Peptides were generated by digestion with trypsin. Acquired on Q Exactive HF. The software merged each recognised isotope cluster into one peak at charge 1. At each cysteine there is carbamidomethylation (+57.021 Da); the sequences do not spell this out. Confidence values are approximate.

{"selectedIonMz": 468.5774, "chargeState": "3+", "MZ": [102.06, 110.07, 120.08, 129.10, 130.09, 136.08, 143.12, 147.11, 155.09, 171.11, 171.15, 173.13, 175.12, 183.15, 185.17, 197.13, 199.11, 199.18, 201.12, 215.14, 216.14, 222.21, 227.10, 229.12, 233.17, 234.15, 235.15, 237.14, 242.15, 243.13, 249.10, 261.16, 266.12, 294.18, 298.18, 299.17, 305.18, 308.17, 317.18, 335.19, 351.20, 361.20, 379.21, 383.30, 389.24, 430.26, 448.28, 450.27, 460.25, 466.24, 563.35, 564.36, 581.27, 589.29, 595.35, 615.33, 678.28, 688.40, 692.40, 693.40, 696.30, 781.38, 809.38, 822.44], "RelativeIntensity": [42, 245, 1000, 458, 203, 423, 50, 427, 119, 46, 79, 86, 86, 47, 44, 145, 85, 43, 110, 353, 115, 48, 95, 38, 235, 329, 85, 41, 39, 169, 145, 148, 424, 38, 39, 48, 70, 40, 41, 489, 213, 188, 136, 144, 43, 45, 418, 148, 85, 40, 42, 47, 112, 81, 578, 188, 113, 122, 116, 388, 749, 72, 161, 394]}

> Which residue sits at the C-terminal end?
The residue is lysine (K).

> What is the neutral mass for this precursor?
By the relation M = (m/z − 1.00728) × 3, M is 1402.710 Da.

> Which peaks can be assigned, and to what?
- 120.08: imm F
- 696.30: b6
- 595.35: y5
- 335.19: y3
- 129.10: y1-H2O
- 147.11: y1
- 266.12: b2
- 448.28: y4
- 215.14: LT internal
- 234.15: y2
- 110.07: imm H
- 233.17: LF-CO internal
- 130.09: y1-NH3
- 361.20: b3-H2O
- 809.38: b7
- 261.16: LF internal
- 197.13: LT-H2O internal
- 249.10: b2-NH3
- 379.21: b3
- 216.14: y2-H2O
- 678.28: b6-H2O
- 581.27: b5
- 201.12: LS internal
- 173.13: LS-CO internal
- 781.38: a7
- 430.26: y4-H2O
- 317.18: y3-H2O
- 466.24: b4
- 242.15: QL internal
- 298.18: y5²⁺
- 229.12: DL internal

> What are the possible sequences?
HQLSDDLFLTSK
Chance of being right: 0.99
Also possible: none

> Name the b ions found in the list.
b2, b3, b4, b5, b6 and b7.

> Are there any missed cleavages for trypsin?
No, none.